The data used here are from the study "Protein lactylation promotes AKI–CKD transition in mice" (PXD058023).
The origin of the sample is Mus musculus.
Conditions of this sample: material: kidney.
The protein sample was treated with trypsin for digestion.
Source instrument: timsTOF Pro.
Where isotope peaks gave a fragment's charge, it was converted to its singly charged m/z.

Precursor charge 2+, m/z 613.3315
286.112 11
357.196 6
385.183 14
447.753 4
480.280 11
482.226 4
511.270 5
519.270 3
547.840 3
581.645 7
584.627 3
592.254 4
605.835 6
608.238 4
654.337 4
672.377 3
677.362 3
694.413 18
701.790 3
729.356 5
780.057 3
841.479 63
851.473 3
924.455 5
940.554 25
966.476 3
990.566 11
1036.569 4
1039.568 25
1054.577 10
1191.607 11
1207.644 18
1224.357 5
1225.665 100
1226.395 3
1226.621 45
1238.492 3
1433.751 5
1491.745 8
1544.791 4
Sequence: GNNVFK(hib)GYLK - 90%
Molecular formula: C57H88N14O16; Monoisotopic mass: 1224.6503 Da; Matched intensity: 34%; Protein match: Long-chain-fatty-acid--CoA ligase 5 (Acsl5, Q8JZR0); Residues the ladder does not order: G1-N2, G7-Y8, L9-K10
Interpreted peaks:
286.112 11 b3
357.196 6 none
385.183 14 b4
447.753 4 none
480.280 11 y4
482.226 4 none
511.270 5 none
519.270 3 none
547.840 3 none
581.645 7 none
584.627 3 none
592.254 4 none
605.835 6 none
608.238 4 none
654.337 4 none
672.377 3 none
677.362 3 none
694.413 18 y5
701.790 3 none
729.356 5 b6-NH3
780.057 3 none
841.479 63 y6
851.473 3 none
924.455 5 none
940.554 25 y7
966.476 3 b8
990.566 11 none
1036.569 4 none
1039.568 25 none
1054.577 10 y8
1191.607 11 none
1207.644 18 none
1224.357 5 none
1225.665 100 none
1226.395 3 none
1226.621 45 none
1238.492 3 none
1433.751 5 none
1491.745 8 none
1544.791 4 none